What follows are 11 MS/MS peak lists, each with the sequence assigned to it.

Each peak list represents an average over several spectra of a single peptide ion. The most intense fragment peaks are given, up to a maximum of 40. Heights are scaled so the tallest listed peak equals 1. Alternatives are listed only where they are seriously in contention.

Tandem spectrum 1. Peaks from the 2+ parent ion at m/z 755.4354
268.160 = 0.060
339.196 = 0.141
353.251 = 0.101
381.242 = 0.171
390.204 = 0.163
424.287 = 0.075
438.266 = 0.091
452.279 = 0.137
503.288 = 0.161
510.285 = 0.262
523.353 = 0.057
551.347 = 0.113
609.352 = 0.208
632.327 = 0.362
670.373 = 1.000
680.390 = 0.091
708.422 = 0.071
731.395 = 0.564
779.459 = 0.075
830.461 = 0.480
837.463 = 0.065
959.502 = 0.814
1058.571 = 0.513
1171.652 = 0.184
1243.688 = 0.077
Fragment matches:
mz,ion
390.204,y4
503.288,y5
632.327,y6
731.395,y7
830.461,y8
959.502,y9
1058.571,y10
1171.652,y11
670.373,y13++
268.160,b3
339.196,b4
452.279,b5
551.347,b6
680.390,b7
779.459,b8
424.287,a5
523.353,a6
381.242,int(PALV)
510.285,int(PALVE)
609.352,int(PALVEV)
Rank 1: GIPALVEVVELGSAR (0.99)
PTMs: none
Residues the ladder does not order: G1-I2, G12-R15

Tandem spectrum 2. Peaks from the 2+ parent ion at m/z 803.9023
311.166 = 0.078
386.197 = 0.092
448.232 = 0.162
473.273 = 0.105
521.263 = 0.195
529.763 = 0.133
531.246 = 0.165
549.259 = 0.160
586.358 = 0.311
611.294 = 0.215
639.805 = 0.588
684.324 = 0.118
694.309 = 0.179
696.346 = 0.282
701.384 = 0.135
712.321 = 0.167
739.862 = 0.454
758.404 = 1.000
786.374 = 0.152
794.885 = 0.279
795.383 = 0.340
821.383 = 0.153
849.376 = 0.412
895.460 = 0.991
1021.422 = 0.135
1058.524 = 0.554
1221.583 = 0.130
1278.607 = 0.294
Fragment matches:
mz,ion
473.273,y4
586.358,y5
701.384,y6
758.404,y7
895.460,y8
448.232,y8++
1058.524,y9
529.763,y9++
1221.583,y10
611.294,y10++
1278.607,y11
639.805,y11++
696.346,y12++
739.862,y13++
386.197,b5
549.259,b6
712.321,b7
849.376,b8
1021.422,b10
311.166,b4-H2O
531.246,b6-H2O
694.309,b7-H2O
521.263,a6
684.324,a7
821.383,a8
794.885,p-H2O++
795.383,p-NH3++
Rank 1: GASIGYYHGDLNALR (0.99)
PTMs: none
Residues the ladder does not order: G1-A2, N12-R15

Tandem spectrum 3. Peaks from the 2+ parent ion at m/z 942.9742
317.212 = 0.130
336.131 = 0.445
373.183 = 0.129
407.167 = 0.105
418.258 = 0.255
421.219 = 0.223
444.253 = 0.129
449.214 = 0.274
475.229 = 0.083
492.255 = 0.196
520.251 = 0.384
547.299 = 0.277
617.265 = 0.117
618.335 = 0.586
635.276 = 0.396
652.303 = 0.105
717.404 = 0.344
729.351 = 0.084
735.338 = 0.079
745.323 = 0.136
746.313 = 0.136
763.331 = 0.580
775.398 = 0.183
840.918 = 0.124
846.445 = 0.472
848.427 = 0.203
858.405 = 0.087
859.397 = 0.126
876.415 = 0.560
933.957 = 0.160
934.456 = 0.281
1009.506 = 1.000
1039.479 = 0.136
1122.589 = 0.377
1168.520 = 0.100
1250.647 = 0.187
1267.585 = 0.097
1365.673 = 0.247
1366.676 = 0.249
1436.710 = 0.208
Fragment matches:
mz,ion
317.212,y3
418.258,y4
547.299,y5
618.335,y6
717.404,y7
846.445,y8
1009.506,y9
1122.589,y10
1250.647,y11
1365.673,y12
1436.710,y13
775.398,y14++
840.918,y15++
336.131,b3
449.214,b4
520.251,b5
635.276,b6
763.331,b7
876.415,b8
1039.479,b9
1168.520,b10
1267.585,b11
617.265,b6-H2O
745.323,b7-H2O
746.313,b7-NH3
858.405,b8-H2O
859.397,b8-NH3
421.219,a4
492.255,a5
735.338,a7
848.427,a8
933.957,p-H2O++
934.456,p-NH3++
373.183,int(GMLA)
1366.676,y12 13C
Rank 1: FGMLADQIYEVAETLGK (0.99)
PTMs: none
Residues the ladder does not order: F1-G2, L15-K17

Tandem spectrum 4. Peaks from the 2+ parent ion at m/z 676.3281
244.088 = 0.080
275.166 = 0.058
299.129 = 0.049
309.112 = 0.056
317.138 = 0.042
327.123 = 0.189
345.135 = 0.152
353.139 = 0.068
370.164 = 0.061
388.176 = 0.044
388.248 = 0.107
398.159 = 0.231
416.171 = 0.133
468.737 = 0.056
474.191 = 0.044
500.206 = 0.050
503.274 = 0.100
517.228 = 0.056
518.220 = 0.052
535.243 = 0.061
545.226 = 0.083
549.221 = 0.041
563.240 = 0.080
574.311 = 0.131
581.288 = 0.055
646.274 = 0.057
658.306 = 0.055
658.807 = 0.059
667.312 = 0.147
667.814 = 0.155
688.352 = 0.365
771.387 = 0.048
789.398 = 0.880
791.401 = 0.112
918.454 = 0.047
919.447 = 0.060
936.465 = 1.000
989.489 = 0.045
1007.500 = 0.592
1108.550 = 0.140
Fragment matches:
mz,ion
275.166,y3
388.248,y4
503.274,y5
574.311,y6
688.352,y7
789.398,y8
936.465,y9
468.737,y9++
1007.500,y10
1108.550,y11
244.088,b3
345.135,b4
416.171,b5
563.240,b6
771.387,y8-H2O
918.454,y9-H2O
919.447,y9-NH3
989.489,y10-H2O
581.288,y12-H2O++
327.123,b4-H2O
398.159,b5-H2O
545.226,b6-H2O
646.274,b7-H2O
317.138,a4
388.176,a5
535.243,a6
667.312,p-H2O++
667.814,p-H2O++ 13C
Rank 1: GDATAFTNADLGAK (0.99)
PTMs: none
Residues the ladder does not order: G1-A3, G12-K14

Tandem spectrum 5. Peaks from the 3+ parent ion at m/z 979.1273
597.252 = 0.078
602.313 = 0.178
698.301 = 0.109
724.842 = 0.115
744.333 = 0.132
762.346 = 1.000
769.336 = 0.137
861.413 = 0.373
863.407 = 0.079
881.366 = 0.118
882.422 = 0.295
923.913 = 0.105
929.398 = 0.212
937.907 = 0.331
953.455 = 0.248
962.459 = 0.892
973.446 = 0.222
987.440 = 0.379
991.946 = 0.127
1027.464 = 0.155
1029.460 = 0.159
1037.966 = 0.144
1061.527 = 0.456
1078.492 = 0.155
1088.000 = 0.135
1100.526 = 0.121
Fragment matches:
mz,ion
602.313,y6
762.346,y7
861.413,y8
962.459,y9
1061.527,y10
724.842,y13++
991.946,y18++
1027.464,y19++
597.252,b6
698.301,b7
769.336,b8
882.422,b9
953.455,b10
1100.526,b11
744.333,b15++
881.366,b17++
937.907,b18++
987.440,b19++
1037.966,b20++
929.398,b18-NH3++
1029.460,b20-NH3++
1078.492,b21-H2O++
973.446,p-NH3+++
Rank 1: GHTDSVTALAFSNDAC[+57.0215]NLVTVC[+57.0215]ADGAIR (0.90)
PTMs: carbamidomethylation on C16 and carbamidomethylation on C22
Residues the ladder does not order: G1-V6, S12-A15, C16-N17, A23-R28

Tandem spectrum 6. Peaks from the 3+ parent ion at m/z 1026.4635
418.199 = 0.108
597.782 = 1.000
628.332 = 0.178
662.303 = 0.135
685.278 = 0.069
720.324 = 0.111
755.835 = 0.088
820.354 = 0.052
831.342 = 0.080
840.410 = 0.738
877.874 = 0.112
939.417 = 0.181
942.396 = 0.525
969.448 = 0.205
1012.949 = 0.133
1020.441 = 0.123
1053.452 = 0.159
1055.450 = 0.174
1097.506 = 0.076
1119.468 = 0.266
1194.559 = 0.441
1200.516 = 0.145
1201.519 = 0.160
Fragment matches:
mz,ion
418.199,y4
628.332,y6
840.410,y8
969.448,y9
1097.506,y11
1194.559,y12
597.782,y12++
662.303,y13++
939.417,y19++
1012.949,y20++
1053.452,b9
1200.516,b10
720.324,b13++
755.835,b14++
877.874,b16++
942.396,b17++
1119.468,b21++
1020.441,p-H2O+++
1201.519,b10 13C
Rank 1: ESDEHLGWVFPAAADEEPGAEPN[+0.9840]PLN[+0.9840]GAR (0.90)
PTMs: deamidation on N23 and deamidation on N26
Residues the ladder does not order: E1-V9, P11-A13, D15-E16, G19-A20, P22-N23, P24-L25, N26-R29

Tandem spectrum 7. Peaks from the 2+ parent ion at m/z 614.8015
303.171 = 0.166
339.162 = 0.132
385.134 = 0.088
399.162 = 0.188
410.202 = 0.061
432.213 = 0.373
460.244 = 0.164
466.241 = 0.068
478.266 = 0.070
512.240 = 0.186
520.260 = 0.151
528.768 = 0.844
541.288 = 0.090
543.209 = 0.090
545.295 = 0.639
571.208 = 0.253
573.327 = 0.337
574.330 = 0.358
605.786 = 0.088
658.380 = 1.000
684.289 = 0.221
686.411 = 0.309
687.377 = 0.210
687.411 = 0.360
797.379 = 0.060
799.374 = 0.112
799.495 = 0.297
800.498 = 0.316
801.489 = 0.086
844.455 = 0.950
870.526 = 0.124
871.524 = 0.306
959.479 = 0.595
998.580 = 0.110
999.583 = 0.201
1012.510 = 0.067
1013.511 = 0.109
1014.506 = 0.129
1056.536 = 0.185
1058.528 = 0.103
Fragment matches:
mz,ion
303.171,y2
432.213,y3
545.295,y4
658.380,y5
844.455,y6
959.479,y7
1056.536,y8
528.768,y8++
385.134,b4
571.208,b5
684.289,b6
797.379,b7
520.260,y8-NH3++
543.209,a5
605.786,p-H2O++
399.162,int(PDW)
512.240,int(PDWL)
Rank 1: GDPDWLIEQR (0.99)
PTMs: none
Residues the ladder does not order: G1-D2, Q9-R10

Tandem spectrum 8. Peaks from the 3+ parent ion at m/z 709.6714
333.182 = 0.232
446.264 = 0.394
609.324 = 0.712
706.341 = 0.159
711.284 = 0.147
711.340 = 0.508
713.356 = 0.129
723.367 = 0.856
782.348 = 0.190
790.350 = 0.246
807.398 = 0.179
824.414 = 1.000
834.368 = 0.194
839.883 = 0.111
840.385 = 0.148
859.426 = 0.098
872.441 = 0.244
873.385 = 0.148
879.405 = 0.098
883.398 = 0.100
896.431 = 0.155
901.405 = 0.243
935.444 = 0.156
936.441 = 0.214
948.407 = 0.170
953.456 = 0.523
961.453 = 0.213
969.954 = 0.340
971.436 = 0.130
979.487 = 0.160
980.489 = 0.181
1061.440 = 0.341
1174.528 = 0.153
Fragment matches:
mz,ion
333.182,y3
446.264,y4
609.324,y5
723.367,y6
824.414,y7
953.456,y8
790.350,y13++
839.883,y14++
896.431,y15++
969.954,y16++
901.405,b8
1061.440,b9
1174.528,b10
706.341,y6-NH3
807.398,y7-NH3
935.444,y8-H2O
936.441,y8-NH3
961.453,y16-NH3++
883.398,b8-H2O
840.385,y14++ 13C
Rank 1: GMFLVHSEC[+57.0215]LETNYIASR (0.99)
PTMs: carbamidomethylation on C9
Residues the ladder does not order: G1-M2, H6-E8, A16-R18

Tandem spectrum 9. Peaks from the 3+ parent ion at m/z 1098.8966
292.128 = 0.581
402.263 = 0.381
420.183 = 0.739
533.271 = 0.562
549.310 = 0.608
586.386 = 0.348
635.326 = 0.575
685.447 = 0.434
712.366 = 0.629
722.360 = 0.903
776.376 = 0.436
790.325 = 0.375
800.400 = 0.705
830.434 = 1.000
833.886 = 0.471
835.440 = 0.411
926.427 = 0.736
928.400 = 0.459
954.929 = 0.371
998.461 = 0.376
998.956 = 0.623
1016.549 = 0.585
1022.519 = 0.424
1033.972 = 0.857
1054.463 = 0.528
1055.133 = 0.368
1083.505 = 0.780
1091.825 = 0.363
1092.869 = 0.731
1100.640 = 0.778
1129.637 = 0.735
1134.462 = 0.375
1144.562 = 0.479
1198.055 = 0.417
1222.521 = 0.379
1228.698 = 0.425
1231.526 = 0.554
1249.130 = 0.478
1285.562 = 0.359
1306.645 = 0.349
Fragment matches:
mz,ion
402.263,y4
586.386,y6
685.447,y7
1016.549,y10
1129.637,y11
1228.698,y12
1022.519,y20++
549.310,b6
712.366,b7
776.376,b15++
833.886,b16++
926.427,b18++
954.929,b19++
998.461,b20++
1033.972,b21++
1083.505,b22++
1092.869,p-H2O+++
998.956,b20++ 13C
Rank 1: GIHVAAYSPLGGQNWDGQGSAVLDSEVLAAIAK (0.90)
PTMs: none
Residues the ladder does not order: G1-A6, S8-Q13, N14-W15, G17-Q18, D24-E26, L28-A29, A30-K33

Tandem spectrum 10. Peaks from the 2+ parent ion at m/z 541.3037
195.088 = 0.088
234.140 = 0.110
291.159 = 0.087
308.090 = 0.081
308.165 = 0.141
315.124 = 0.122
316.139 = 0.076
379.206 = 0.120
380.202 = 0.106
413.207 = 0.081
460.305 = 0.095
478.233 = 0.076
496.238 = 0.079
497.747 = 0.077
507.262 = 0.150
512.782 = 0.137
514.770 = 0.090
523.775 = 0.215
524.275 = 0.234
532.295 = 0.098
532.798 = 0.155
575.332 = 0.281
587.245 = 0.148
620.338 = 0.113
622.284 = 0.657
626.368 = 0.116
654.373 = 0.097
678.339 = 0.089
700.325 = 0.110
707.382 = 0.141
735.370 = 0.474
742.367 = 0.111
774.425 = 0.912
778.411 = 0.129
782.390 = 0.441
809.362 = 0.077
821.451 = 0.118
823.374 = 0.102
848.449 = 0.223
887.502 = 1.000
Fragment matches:
mz,ion
234.140,y2
460.305,y4
575.332,y5
774.425,y7
887.502,y8
512.782,y9++
195.088,b2
308.165,b3
379.206,b4
507.262,b5
622.284,b6
735.370,b7
848.449,b8
707.382,a7
532.295,p-H2O++
315.124,int(AQD)
Rank 1: GHLAQDLLSK (0.99)
PTMs: none
Residues the ladder does not order: S9-K10

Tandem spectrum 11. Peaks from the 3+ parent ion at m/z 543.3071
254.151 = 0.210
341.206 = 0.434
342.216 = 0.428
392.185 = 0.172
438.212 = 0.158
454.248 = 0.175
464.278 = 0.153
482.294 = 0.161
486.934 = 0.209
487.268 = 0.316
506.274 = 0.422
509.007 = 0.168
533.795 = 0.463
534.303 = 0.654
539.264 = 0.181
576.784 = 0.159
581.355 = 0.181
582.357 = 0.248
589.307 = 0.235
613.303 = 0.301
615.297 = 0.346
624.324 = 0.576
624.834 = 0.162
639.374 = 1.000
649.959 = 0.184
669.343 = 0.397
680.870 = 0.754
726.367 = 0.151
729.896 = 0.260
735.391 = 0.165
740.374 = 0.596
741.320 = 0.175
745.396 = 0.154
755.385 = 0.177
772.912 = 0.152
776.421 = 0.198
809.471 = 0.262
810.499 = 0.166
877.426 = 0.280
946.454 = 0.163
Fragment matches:
mz,ion
506.274,y4
669.343,y5
740.374,y6
877.426,y7
624.324,y11++
680.870,y12++
454.248,y12+++
482.294,int(PLATV)
581.355,int(PLATVV)
624.834,y11++ 13C
Rank 1: GLPLATVVHAYPPHR (0.90)
PTMs: none
Residues the ladder does not order: G1-P3, A5-V8, P12-R15

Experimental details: The sample material stems from Zea mays. Peptide fragmentation: CID.